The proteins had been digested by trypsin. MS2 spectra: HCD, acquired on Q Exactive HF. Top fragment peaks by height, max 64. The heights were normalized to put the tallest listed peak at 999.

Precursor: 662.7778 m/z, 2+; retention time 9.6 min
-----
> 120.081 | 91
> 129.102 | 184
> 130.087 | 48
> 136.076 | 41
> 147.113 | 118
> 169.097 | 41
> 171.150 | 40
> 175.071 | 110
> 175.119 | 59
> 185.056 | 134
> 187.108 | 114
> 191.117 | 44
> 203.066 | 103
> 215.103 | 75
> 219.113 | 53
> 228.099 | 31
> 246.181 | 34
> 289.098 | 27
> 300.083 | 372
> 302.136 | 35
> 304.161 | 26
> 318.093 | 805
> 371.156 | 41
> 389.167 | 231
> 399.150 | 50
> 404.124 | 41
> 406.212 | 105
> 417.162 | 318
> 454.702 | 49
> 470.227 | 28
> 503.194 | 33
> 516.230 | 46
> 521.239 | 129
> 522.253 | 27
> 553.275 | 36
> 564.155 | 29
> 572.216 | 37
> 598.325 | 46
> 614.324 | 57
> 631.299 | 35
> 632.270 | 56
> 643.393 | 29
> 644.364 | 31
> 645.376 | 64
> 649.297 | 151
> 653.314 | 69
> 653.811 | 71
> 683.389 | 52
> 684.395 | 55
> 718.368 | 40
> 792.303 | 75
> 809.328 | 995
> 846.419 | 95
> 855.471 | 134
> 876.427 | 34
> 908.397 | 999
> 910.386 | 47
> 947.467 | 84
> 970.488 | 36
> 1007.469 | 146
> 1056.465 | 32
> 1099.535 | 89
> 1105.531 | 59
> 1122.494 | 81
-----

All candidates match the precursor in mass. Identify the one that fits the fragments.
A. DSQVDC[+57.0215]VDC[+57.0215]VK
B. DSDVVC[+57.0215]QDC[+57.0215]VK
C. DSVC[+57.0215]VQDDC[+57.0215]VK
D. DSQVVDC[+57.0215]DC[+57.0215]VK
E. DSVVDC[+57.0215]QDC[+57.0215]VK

Option B. Compare the matched b and y ions: 6 for A, 14 for B, 7 for C, 6 for D and 10 for E.

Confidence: 99%
Ion assignments: 908.40 [y7]; 809.33 [y6]; 318.09 [b3]; 300.08 [b3-H2O]; 417.16 [b4]; 389.17 [a4]; 129.10 [y1-H2O]; 649.30 [y5]; 1007.47 [y8]; 185.06 [b2-H2O]; 521.24 [y4]; 147.11 [y1]; 187.11 [int DV-CO]; 175.07 [a2]; 406.21 [y3]; 203.07 [b2]; 1122.49 [y9]; 792.30 [y6-NH3]; 215.10 [int DV]; 632.27 [y5-NH3]; 399.15 [b4-H2O]; 454.70 [y7^2]; 130.09 [y1-NH3]; 516.23 [b5]; 404.12 [int C[+57.0215]QD]; 302.14 [int SDV]; 246.18 [y2]; 503.19 [int VC[+57.0215]QD]; 564.16 [int C[+57.0215]QDC[+57.0215]]; 289.10 [int C[+57.0215]Q]